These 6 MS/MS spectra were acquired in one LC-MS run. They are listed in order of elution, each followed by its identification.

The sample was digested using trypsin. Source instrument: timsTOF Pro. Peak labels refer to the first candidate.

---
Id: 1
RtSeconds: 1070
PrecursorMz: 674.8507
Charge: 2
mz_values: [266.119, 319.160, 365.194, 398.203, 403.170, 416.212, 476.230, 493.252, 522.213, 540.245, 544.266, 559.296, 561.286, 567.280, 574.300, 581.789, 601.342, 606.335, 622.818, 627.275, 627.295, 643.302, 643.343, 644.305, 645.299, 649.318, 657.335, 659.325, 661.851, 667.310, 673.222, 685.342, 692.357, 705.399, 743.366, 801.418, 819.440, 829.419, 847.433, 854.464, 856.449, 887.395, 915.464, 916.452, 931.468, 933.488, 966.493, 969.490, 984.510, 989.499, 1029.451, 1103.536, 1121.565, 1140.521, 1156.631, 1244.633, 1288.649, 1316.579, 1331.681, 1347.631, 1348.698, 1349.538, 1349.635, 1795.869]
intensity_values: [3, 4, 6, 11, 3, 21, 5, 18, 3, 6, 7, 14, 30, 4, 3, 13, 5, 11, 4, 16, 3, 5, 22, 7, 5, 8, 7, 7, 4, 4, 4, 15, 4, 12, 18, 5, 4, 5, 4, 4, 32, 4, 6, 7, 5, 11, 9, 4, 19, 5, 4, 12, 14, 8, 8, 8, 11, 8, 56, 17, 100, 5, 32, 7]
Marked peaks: y3 = 319.160, b3 = 365.194, y4-H2O = 398.203, y4 = 416.212, b4-NH3 = 476.230, b4 = 493.252, y10 2+ = 561.286, b5 = 606.335, y6-NH3 = 627.275, y6 = 644.305, b6 = 705.399, y7 = 743.366, b7 = 819.440, y8 = 856.449, b8-NH3 = 916.452, b8 = 933.488, y9-H2O = 966.493, y9 = 984.510, y10 = 1121.565, parent = 1348.698
Sequence: NLHQLVNNPDGK
Estimated confidence: 99%
Close rivals: nothing close
Bond coverage: 8 of 11
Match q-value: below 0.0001

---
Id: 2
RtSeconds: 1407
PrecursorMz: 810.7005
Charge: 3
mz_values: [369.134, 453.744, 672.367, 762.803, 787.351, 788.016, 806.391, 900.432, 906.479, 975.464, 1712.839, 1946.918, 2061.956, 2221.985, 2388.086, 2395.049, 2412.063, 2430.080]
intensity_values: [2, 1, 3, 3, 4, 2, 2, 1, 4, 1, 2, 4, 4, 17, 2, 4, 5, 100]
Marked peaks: b3 = 369.134, y8 2+ = 453.744, y6 = 672.367, b13 2+ = 762.803, y14 2+ = 806.391, y16 2+ = 900.432, y8 = 906.479, y15 = 1712.839, y17 = 1946.918, y18 = 2061.956, y19 = 2221.985, parent = 2430.080
Sequence: AHC[Carbamidomethyl]DFSTGHTC[Carbamidomethyl]IHPHPESIAR
Estimated confidence: 90%
Close rivals: nothing close
Bond coverage: 8 of 20
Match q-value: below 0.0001

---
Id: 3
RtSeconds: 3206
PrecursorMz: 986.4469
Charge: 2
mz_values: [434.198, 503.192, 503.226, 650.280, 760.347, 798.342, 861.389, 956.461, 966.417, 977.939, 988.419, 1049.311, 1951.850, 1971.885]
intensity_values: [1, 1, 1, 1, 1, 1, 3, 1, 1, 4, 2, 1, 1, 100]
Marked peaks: y4 = 434.198, b4 = 503.226, b6 = 760.347, b7 = 861.389, b8-H2O = 956.461, parent-NH3 2+ = 977.939, parent = 1971.885
Sequence: VKC[Carbamidomethyl]DAWTINSFTDGDSR
Estimated confidence: 90%
Close rivals: nothing close
Bond coverage: 4 of 16
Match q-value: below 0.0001

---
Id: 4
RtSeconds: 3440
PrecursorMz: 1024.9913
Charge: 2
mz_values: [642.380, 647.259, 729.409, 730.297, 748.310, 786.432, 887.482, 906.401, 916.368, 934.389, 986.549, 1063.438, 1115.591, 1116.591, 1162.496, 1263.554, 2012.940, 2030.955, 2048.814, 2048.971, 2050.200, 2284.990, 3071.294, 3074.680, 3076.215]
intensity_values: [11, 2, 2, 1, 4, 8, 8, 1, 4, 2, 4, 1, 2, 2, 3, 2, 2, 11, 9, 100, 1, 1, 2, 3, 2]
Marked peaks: y6 = 642.380, b7 = 647.259, y7 = 729.409, b8-H2O = 730.297, b8 = 748.310, y8 = 786.432, y9 = 887.482, b9 = 934.389, y10 = 986.549, b10 = 1063.438, y11 = 1115.591, y11 iso1 = 1116.591, b11 = 1162.496, b12 = 1263.554, parent = 2048.971
Sequence: VDGSSSNTWEVTGSPGVLEK
Estimated confidence: 90%
Close rivals: nothing close
Bond coverage: 8 of 19
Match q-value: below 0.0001

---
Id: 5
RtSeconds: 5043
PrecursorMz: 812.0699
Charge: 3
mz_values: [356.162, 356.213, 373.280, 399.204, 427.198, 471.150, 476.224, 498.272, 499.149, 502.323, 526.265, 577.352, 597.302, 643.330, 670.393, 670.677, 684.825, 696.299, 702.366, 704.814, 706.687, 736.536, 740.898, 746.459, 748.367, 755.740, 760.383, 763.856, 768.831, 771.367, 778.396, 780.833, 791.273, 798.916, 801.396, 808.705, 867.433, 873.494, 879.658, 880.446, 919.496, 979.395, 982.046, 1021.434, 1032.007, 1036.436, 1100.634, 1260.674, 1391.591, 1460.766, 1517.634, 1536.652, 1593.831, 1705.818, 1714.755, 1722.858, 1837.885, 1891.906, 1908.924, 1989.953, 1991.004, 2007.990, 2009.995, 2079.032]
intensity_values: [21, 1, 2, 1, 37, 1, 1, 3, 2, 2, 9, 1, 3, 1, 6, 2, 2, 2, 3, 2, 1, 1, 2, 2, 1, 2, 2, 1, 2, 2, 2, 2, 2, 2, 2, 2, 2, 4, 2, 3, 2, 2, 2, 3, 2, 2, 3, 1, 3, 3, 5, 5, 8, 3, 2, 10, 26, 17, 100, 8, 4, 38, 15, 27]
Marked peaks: b3 = 356.162, y3 = 373.280, a4 = 399.204, b4 = 427.198, a5 = 498.272, y4 = 502.323, b5 = 526.265, b6 = 597.302, y7 = 873.494, y13 = 1593.831, y14-NH3 = 1705.818, y14 = 1722.858, y15 = 1837.885, y16-NH3 = 1891.906, y16 = 1908.924, y17 = 2007.990, y18 = 2079.032
Sequence: [Gln->pyro-Glu]-QMIAVADENQNHNLELEEILK
Estimated confidence: 99%
Close rivals: nothing close
Bond coverage: 9 of 20
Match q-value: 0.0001

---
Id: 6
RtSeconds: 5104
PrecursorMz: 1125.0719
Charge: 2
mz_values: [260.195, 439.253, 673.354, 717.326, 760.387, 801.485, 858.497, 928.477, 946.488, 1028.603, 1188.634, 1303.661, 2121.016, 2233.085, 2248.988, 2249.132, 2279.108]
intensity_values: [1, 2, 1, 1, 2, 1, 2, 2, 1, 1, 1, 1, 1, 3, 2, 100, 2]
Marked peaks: y2 = 260.195, b6 = 673.354, b7 = 760.387, y7 = 801.485, y8 = 858.497, b9-H2O = 928.477, b9 = 946.488, y10 = 1028.603, y11 = 1188.634, y12 = 1303.661, parent = 2249.132
Sequence: APLLDYSSVDC[Carbamidomethyl]GLGDEVVVLK
Estimated confidence: 90%
Close rivals: nothing close
Bond coverage: 8 of 20
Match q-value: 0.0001